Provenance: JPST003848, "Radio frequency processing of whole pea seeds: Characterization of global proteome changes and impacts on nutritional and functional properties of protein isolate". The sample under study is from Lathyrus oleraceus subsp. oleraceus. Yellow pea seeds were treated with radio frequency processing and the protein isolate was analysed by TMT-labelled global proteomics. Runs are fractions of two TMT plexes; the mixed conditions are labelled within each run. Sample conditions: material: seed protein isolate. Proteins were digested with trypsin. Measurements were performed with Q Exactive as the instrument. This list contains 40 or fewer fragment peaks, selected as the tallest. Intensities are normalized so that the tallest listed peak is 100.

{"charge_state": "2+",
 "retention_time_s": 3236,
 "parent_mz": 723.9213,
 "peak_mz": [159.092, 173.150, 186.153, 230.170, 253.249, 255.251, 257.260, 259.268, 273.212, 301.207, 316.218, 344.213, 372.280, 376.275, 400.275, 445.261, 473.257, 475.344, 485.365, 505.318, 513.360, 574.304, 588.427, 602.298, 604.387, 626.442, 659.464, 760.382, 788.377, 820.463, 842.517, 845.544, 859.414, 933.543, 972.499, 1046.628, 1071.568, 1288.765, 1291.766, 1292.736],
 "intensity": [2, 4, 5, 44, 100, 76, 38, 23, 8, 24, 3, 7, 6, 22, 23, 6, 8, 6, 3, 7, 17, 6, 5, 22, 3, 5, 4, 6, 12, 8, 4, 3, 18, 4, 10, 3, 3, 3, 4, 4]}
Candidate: (tmt)-NEEWALVK(tmt) (99%)
Modified residues: a TMT 6/10/11-plex tag on the N-terminus and a TMT 6/10/11-plex tag on K8; Monoisotopic mass: 1445.8284 Da; Intensity explained: 33%; Organism: Pisum sativum; Neutral mass: 1445.828 Da
Assignments: 230.170 -> tag ion, 602.298 -> b3, 376.275 -> y1, 859.414 -> b5, 788.377 -> b4, 972.499 -> b6, 473.257 -> b2, 344.213 -> b1, 760.382 -> a4, 574.304 -> a3, 475.344 -> y2, 445.261 -> a2, 588.427 -> y3, 659.464 -> y4, 316.218 -> a1, 845.544 -> y5, 1071.568 -> b7, 159.092 -> imm. W
Looks chimeric with: (tmt)-AVIISEVEK(tmt) [z=2] - 400.275 -> b2, 505.318 -> y2, 513.360 -> b3, 604.387 -> y3, 626.442 -> b4, 820.463 -> y5, 842.517 -> b6, 933.543 -> y6, 1046.628 -> y7